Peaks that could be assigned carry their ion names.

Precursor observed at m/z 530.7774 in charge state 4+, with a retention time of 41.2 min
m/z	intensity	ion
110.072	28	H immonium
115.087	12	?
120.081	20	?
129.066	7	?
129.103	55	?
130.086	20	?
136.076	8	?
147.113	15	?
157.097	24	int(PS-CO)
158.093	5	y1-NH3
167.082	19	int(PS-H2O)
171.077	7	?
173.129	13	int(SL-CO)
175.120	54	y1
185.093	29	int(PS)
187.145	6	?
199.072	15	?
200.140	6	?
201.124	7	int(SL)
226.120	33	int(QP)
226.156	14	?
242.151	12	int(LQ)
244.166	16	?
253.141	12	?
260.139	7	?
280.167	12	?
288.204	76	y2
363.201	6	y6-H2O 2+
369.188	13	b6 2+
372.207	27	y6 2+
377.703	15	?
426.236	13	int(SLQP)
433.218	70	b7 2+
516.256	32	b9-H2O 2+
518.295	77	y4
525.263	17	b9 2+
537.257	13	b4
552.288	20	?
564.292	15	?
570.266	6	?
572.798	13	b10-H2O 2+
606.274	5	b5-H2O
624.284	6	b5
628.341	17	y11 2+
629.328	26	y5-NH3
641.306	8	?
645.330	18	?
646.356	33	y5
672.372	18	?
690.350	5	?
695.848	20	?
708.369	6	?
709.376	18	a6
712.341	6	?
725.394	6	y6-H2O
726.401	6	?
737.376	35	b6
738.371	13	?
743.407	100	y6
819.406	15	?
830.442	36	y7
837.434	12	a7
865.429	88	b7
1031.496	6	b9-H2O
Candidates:
  HRNESLQPSLQSPQTELR - 0.99
Monoisotopic mass: 2119.0770 Da | Share of listed intensity explained: 71% | Backbone bonds with an ion: 11 of 17 | Neutral mass: 2119.080 Da | Residues whose order the peaks leave open: H1-E4, P8-S9, L10-Q11, T15-E16

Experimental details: Organism: Homo sapiens. Peptide fragmentation: HCD.